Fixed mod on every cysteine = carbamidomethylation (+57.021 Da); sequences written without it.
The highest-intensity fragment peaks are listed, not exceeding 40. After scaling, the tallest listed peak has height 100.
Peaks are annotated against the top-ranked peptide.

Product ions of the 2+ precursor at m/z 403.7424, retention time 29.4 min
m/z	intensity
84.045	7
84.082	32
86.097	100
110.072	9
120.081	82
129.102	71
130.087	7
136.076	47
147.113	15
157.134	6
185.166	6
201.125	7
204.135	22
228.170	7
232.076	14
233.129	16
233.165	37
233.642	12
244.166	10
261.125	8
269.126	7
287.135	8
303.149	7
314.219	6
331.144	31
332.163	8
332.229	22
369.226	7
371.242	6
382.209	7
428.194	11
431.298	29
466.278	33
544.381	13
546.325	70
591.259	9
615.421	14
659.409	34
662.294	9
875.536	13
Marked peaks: 147.113 is y1+, 546.325 is y5+, 659.409 is y6+, 129.102 is y1-H2O+, 130.087 is y1-NH3+, 233.165 is a2+, 269.126 is internal-ANT-H2O, 287.135 is internal-ANT, 84.082 is K-NH3 immonium, 86.097 is L/I immonium, 120.081 is F immonium
Leading candidate: FLANTIK (90%)
Mods: none
Monoisotopic mass: 805.4698 Da
Backbone bonds with an ion: 3 of 6
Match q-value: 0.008
Species: Candida albicans

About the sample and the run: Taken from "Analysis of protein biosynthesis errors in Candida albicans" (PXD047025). This sample is of Candida albicans origin. Recorded for this sample: strain: T0; genotype: wild type; material: cells; medium: YPD; time: exponential phase (OD 1.0-1.5). The digesting enzyme was trypsin. Mass spectrometer used: Q Exactive.